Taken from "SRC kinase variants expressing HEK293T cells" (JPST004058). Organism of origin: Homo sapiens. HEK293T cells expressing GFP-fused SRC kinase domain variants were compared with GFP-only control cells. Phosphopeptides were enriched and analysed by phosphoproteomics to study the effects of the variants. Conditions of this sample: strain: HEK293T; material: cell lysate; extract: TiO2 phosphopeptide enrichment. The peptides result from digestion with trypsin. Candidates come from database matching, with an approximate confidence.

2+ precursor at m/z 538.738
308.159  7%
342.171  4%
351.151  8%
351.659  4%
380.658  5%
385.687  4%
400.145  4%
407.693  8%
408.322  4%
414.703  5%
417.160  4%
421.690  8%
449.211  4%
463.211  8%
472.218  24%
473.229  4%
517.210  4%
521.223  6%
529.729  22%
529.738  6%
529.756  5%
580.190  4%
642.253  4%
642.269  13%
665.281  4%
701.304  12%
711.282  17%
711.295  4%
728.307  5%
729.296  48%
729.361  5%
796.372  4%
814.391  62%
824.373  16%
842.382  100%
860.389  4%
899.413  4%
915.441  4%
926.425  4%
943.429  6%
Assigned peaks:
421.690: b6++
463.211: b7-H2O++
472.218: b7++
529.729: prec-H2O++
642.269: b4+
701.304: a5+
711.282: b5-H2O+
729.296: b5+
814.391: a6+
824.373: b6-H2O+
842.382: b6+
943.429: b7+
Candidate peptides:
* IRY(+79.97)ESLTD (prob. 0.90)
Molecular formula: C43H70N11O19P | Backbone bonds with an ion: 4 of 7 | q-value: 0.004 | Observed mass: 1075.461 Da | Peptide ends: one end was not made by the enzyme | Stretches of unproven order: I1-E4